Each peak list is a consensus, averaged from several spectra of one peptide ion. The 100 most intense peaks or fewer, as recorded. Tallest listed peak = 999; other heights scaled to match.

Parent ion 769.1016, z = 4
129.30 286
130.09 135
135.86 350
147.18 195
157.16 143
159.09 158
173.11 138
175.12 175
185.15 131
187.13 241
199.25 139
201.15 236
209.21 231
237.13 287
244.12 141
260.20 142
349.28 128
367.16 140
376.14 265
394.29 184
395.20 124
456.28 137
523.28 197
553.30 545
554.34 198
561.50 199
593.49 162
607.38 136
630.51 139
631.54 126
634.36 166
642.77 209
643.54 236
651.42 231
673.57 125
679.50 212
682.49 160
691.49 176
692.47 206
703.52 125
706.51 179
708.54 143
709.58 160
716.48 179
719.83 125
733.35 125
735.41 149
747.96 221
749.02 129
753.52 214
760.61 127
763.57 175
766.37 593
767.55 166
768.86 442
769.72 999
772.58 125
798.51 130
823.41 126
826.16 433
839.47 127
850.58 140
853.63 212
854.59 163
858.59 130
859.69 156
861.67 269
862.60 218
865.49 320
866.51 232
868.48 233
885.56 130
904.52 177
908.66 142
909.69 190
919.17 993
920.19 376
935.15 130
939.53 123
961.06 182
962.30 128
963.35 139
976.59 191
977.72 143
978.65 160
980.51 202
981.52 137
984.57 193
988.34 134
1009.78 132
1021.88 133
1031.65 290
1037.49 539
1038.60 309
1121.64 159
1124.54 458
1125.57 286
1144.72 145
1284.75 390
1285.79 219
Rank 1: HVLQDLFMHYPPGDADLSGDVDQSSSDK (firm, 99%)
Mods: none
Explained intensity: 35%
Annotation: y1 (147.18); a2 (209.21); b2 (237.13); y3 (349.28); y5 (523.28); b9^2 (561.50); y6-NH3 (634.36); y6 (651.42); b6 (706.51); y7 (766.37); y7 isotope (767.55); y16^2 (798.51); b14^2 (826.16); b15^2 (861.67); y8 (865.49); b16^2 (919.17); y9 (980.51); y9 isotope (981.52); b8 (984.57); y10 (1037.49); y10 isotope (1038.60); b9 (1121.64); y11 (1124.54); y11 isotope (1125.57); b10 (1284.75); b10 isotope (1285.79)

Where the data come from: Sample source (organism): Zea mays. Fragmentation | HCD. Expect fragment mass errors of up to 0.5 m/z.